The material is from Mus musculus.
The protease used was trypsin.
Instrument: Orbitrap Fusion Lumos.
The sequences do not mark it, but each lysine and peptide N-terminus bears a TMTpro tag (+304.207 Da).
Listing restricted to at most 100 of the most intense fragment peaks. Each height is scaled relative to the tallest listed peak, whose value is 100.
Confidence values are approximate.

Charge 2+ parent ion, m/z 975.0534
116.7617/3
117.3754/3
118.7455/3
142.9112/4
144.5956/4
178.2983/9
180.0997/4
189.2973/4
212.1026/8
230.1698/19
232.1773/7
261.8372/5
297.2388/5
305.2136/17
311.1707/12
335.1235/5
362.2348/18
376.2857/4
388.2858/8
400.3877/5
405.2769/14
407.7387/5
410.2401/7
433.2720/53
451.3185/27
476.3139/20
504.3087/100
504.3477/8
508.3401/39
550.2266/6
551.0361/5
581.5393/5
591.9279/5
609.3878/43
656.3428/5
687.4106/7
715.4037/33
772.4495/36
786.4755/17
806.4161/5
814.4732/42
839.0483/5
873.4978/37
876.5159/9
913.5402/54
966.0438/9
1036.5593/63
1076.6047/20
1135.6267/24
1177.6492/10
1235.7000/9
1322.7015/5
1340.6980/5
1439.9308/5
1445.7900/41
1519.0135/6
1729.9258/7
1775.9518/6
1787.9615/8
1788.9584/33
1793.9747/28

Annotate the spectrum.
451.3185: y1 +K; 508.3401: y2 +G; 609.3878: y3 +T; 772.4495: y4 +Y; 873.4978: y5 +T; 1036.5593: y6 +Y; 1135.6267: y7 +V; 1445.7900: y10 +PNV; 362.2348: b1 +G; 433.2720: b2 +A; 504.3087: b3 +A; 715.4037: b5 +PN; 814.4732: b6 +V; 913.5402: b7 +V; 1076.6047: b8 +Y; 1177.6492: b9 +T; 1322.7015: b10-18; 405.2769: a2; 476.3139: a3; 687.4106: a5; 786.4755: a6; 966.0438: p-18^2+; 212.1026: int. PN; 311.1707: int. PNV; 410.2401: int. PNVV; 305.2136: intact tag

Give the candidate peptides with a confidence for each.
GAAPNVVYTYTGK
Certainty: 99%

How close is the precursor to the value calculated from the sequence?
We calculate m/z 975.0530, so the error is +0.4 ppm.

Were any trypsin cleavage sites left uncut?
None present.

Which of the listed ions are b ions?
b1, b2, b3, b5, b6, b7, b8 and b9.